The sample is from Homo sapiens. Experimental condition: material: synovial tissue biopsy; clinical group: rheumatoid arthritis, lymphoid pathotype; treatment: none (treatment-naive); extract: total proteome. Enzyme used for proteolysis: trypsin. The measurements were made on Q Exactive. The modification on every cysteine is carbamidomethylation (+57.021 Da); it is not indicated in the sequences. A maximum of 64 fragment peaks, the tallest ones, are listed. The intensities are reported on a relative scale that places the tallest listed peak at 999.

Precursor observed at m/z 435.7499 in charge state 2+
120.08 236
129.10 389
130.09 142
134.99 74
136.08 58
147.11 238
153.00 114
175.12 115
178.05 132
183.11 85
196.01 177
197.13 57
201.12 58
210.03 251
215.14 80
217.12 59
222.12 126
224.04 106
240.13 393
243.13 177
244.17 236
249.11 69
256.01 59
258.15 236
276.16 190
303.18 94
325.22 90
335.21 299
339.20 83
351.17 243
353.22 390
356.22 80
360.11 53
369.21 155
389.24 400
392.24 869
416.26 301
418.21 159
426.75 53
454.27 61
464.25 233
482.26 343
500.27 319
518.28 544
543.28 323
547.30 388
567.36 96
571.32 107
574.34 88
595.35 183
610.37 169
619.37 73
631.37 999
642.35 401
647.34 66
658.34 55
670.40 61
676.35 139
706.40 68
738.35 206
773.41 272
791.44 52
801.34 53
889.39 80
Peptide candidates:
- [Gln->pyro-Glu]-QKLELEK [99%]
Mods: cyclisation to pyroglutamate on the N-terminus
Molecular formula: C39H67N9O13
Calculated monoisotopic mass: 869.4858 Da
Species: Homo sapiens
Observed mass: 869.485 Da
Residues whose order the peaks leave open: Q1-K2
Fragment matches:
120.08 236 unassigned
129.10 389 y1-H2O
130.09 142 y1-NH3
134.99 74 unassigned
136.08 58 unassigned
147.11 238 y1
153.00 114 unassigned
175.12 115 unassigned
178.05 132 unassigned
183.11 85 unassigned
196.01 177 unassigned
197.13 57 unassigned
201.12 58 unassigned
210.03 251 unassigned
215.14 80 internal LE-CO
217.12 59 unassigned
222.12 126 b2-H2O
224.04 106 unassigned
240.13 393 b2
243.13 177 internal LE
244.17 236 unassigned
249.11 69 unassigned
256.01 59 unassigned
258.15 236 y2-H2O
276.16 190 y2
303.18 94 unassigned
325.22 90 a3
335.21 299 b3-H2O
339.20 83 unassigned
351.17 243 unassigned
353.22 390 b3
356.22 80 internal LEL
360.11 53 unassigned
369.21 155 unassigned
389.24 400 y3
392.24 869 unassigned
416.26 301 unassigned
418.21 159 unassigned
426.75 53 parent-H2O^2+
454.27 61 a4
464.25 233 b4-H2O
482.26 343 b4
500.27 319 y4-H2O
518.28 544 y4
543.28 323 unassigned
547.30 388 unassigned
567.36 96 unassigned
571.32 107 unassigned
574.34 88 unassigned
595.35 183 b5
610.37 169 unassigned
619.37 73 unassigned
631.37 999 y5
642.35 401 unassigned
647.34 66 unassigned
658.34 55 unassigned
670.40 61 unassigned
676.35 139 unassigned
706.40 68 unassigned
738.35 206 unassigned
773.41 272 unassigned
791.44 52 unassigned
801.34 53 unassigned
889.39 80 unassigned